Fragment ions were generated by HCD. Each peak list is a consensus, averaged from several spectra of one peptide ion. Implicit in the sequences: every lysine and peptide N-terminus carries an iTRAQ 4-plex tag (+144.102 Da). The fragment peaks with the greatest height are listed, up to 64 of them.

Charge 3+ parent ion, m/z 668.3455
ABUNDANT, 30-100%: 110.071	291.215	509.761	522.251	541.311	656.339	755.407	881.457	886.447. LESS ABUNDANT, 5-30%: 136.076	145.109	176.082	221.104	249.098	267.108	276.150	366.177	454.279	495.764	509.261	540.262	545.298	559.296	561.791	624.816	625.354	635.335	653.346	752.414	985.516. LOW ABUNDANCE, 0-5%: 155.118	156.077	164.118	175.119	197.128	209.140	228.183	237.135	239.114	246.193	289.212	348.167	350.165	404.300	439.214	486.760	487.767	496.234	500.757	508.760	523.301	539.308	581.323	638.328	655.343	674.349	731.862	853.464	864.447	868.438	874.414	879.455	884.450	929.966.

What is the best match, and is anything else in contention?
MYTIVEHVMVDSYK
Confidence in the match: 0.99
Alternative assignments: -

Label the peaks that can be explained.
y1: 291.215
y2: 454.279
y3: 541.311
y4: 656.339
y5: 755.407
y6: 886.447
y7: 985.516
y8^2: 561.791
y13^2: 864.447
b1: 276.150
b2: 439.214
b3: 540.262
b4: 653.346
b5: 752.414
b6: 881.457
b7^2: 509.761
b8^2: 559.296
b9^2: 624.816
b10^2: 674.349
b11^2: 731.862
y3-H2O: 523.301
y4-H2O: 638.328
y6-H2O: 868.438
b3-H2O: 522.251
b4-H2O: 635.335
b7-H2O^2: 500.757
a4: 625.354
a6: 853.464
HV-CO internal: 209.140
HV internal: 237.135
EH-CO internal: 239.114
EH-H2O internal: 249.098
EH internal: 267.108
VEH-H2O internal: 348.167
VEH internal: 366.177
immonium H: 110.071
immonium Y: 136.076
intact tag: 145.109

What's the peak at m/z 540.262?
The peak at m/z 540.262 is b3: the first 3 residues (MYT), charge 1+.

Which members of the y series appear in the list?
y1, y2, y3, y4, y5, y6, y7, y8 and y13.

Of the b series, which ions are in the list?
b1, b2, b3, b4, b5, b6, b7, b8, b9, b10 and b11.